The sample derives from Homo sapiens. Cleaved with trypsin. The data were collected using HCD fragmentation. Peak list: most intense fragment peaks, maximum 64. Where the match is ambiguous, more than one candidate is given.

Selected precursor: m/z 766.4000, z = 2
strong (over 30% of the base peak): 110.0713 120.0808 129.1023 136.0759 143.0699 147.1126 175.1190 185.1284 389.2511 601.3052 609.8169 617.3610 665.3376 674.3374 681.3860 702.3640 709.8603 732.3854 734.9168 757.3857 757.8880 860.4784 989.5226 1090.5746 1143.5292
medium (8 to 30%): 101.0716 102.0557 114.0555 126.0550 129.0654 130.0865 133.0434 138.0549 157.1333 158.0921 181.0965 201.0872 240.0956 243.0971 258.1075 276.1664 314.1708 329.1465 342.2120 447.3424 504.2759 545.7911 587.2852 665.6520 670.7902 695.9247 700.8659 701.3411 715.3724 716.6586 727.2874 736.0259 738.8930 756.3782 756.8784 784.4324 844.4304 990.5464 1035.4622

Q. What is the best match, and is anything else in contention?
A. IAEQTEKDIDLTR, 99%

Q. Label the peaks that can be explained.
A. 101.0716 (Imm-Q) | 102.0557 (Imm-E) | 157.1333 (a2) | 158.0921 (y1-NH3) | 175.1190 (y1) | 185.1284 (b2) | 201.0872 (internal AE) | 240.0956 (internal EQ-H2O) | 258.1075 (internal EQ) | 276.1664 (y2) | 314.1708 (b3) | 329.1465 (internal AEQ) | 389.2511 (y3) | 504.2759 (y4) | 545.7911 (y9²⁺) | 601.3052 (y10-NH3²⁺) | 609.8169 (y10²⁺) | 617.3610 (y5) | 665.3376 (y11-H2O²⁺) | 674.3374 (y11²⁺) | 701.3411 (y12-NH3²⁺) | 709.8603 (y12²⁺) | 732.3854 (y6) | 757.8880 (parent-NH3²⁺) | 860.4784 (y7) | 989.5226 (y8) | 1090.5746 (y9)

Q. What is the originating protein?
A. Dynein axonemal heavy chain 1 (DNAH1, Q9P2D7), residues 3431 to 3443.